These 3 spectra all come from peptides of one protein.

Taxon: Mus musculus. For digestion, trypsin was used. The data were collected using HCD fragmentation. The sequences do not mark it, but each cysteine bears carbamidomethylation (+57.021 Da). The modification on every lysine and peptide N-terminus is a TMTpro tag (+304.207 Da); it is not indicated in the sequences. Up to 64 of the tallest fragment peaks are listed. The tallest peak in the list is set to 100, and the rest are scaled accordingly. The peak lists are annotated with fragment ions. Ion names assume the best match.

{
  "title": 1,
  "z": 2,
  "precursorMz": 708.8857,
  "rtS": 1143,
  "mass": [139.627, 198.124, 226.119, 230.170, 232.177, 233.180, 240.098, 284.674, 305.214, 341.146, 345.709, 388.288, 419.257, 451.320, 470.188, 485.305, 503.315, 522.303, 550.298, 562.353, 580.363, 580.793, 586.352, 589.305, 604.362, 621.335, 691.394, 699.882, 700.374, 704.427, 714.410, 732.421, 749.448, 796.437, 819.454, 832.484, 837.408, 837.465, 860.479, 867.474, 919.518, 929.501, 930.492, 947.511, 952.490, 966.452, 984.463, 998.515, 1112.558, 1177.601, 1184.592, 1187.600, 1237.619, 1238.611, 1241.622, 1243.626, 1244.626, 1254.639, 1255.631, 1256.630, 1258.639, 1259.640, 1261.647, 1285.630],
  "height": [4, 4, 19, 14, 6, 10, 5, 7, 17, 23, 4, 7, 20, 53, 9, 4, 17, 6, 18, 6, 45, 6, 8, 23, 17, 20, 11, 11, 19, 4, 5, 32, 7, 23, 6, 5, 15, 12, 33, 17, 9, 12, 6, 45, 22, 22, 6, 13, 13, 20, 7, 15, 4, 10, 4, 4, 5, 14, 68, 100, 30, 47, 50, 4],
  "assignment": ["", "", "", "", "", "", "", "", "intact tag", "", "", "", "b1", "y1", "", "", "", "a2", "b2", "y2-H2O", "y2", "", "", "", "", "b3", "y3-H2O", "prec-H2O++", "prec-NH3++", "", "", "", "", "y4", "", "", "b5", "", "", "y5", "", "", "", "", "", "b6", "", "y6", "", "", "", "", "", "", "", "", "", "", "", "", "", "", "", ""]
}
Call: NMASEEK, high, 95%

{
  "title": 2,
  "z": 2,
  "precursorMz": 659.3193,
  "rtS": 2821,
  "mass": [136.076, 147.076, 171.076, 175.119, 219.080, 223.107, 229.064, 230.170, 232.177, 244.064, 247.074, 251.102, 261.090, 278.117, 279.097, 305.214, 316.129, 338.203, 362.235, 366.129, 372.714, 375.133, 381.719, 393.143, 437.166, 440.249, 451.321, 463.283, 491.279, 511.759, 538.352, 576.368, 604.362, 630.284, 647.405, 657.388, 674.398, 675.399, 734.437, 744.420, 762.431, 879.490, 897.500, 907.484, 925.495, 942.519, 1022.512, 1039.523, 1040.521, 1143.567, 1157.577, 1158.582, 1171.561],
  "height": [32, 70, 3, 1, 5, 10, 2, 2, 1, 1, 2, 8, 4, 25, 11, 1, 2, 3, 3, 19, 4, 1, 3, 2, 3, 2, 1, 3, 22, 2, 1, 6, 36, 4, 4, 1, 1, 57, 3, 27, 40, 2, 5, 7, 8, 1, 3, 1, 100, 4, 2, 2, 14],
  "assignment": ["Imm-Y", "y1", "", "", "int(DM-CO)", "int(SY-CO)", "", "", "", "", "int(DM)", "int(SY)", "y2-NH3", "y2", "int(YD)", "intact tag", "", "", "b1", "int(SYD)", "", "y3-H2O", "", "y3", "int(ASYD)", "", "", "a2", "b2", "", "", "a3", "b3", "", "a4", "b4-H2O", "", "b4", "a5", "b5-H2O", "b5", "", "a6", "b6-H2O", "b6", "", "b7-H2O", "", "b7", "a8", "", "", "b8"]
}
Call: GELASYDMQ, very high, 99%

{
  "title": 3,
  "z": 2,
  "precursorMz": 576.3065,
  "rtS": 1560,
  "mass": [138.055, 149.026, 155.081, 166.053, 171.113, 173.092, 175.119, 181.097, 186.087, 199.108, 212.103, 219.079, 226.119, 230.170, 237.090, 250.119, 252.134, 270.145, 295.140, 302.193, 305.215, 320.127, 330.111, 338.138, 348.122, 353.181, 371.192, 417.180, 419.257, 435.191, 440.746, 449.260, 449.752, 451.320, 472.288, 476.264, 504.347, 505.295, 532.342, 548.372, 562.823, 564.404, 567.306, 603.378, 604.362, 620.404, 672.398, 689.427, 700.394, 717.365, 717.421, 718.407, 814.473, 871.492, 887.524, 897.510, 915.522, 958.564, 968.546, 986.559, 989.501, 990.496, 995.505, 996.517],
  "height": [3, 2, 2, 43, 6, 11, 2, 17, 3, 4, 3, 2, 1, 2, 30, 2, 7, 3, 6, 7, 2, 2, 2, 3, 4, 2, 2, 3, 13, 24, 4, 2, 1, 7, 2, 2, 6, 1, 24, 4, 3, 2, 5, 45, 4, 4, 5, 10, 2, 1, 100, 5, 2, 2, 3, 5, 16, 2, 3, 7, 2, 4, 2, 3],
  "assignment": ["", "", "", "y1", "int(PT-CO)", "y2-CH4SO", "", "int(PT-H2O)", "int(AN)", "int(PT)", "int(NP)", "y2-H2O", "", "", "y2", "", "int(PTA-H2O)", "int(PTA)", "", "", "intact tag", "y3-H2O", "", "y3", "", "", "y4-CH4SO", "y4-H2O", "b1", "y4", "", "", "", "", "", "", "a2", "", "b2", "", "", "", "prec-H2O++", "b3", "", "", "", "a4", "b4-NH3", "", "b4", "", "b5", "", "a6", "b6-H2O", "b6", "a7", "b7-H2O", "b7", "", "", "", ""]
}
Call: NIANPTAM(ox), very high, 99%

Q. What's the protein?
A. Isocitrate dehydrogenase [NAD] subunit, mitochondrial (Idh3b, Q91VA7).

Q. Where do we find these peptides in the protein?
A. NMASEEK (89-95), GELASYDMQ (122-130), NIANPTAM (317-324).

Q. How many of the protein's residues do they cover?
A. Of 384 residues, they cover 24 (6%).